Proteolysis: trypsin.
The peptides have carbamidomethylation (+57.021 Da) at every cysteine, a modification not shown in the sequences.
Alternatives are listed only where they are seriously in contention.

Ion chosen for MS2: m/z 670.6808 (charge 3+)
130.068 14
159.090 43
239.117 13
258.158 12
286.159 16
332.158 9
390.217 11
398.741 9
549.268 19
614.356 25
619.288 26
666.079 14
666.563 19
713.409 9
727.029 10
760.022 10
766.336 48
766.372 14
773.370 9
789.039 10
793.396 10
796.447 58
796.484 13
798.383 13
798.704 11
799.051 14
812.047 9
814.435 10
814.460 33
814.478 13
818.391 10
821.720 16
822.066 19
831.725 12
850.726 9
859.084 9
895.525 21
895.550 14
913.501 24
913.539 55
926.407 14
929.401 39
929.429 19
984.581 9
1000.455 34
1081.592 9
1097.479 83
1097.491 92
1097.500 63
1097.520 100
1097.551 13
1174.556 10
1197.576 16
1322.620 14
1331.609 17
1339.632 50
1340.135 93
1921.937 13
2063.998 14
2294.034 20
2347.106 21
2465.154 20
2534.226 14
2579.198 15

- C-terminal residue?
  That is arginine (R).

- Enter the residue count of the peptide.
  18 residues long.

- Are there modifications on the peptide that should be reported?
  No, none to report.

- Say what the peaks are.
  - 390.22: y3
- 619.29: y5
- 766.34: y6
- 929.40: y7
- 1000.46: y8
- 1097.50: y9
- 614.36: b6
- 713.41: b7
- 814.46: b8
- 913.54: b9
- 796.45: b8-H2O
- 895.53: b9-H2O

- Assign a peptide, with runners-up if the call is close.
  KVTDAVVTVPAYFNDSQR
Posterior probability: 0.99
Other contenders: none found

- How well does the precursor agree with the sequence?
  Taking 670.6812 as the calculated m/z, the error equals -0.6 ppm.

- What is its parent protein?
  Heat shock protein 70 (HSP70, B1NI98), residues 135 to 152.

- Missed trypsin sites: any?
  Cleavage was missed after K1, for a total of 1.